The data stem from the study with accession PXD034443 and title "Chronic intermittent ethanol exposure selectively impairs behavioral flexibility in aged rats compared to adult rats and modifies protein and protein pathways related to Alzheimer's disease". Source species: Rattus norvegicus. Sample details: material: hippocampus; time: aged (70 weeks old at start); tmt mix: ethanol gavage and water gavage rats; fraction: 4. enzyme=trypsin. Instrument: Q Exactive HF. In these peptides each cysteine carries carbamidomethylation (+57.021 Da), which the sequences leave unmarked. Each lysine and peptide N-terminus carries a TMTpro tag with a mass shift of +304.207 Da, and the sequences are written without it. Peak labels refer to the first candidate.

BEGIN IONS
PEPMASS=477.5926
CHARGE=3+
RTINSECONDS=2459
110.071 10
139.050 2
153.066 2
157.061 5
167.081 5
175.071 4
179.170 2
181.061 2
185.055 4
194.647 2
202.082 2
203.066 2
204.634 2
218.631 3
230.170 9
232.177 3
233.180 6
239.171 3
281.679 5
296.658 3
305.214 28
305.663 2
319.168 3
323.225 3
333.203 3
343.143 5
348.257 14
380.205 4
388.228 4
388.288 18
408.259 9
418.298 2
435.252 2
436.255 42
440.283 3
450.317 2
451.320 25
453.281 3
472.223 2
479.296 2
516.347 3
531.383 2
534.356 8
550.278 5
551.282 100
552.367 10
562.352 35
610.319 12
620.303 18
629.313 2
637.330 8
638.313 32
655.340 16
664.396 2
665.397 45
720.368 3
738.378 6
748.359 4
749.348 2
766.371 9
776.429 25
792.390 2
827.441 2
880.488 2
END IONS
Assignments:
y1 +K	451.320
y2 +T(-18.01)	534.356
y3 +M	665.397
y3 2+	333.203
y5 +SQ	880.488
b1 +M	436.255
b2 +D	551.282
b3 +S	638.313
b4 +Q	766.371
y2-H2O	516.347
y4-NH3	776.429
y4-H2O 2+	388.228
b3-H2O	620.303
b4-H2O	748.359
b4-NH3	749.348
a1	408.259
a3	610.319
a4	738.378
DS-CO internal	175.071
DS-H2O internal	185.055
DS internal	203.066
QMT(-18.01) internal	343.143
cleaved tag	305.214
Ranked matches:
#1 MDSQMT(-18.01)K, probability 90%
Modified residues: dehydration on T6 | Theoretical neutral mass: 1429.7555 Da | Explained intensity: 65% | Protein: Syntaxin-1B (Stx1b, P61265) | Position in protein: 182-188 | Observed mass: 1429.756 Da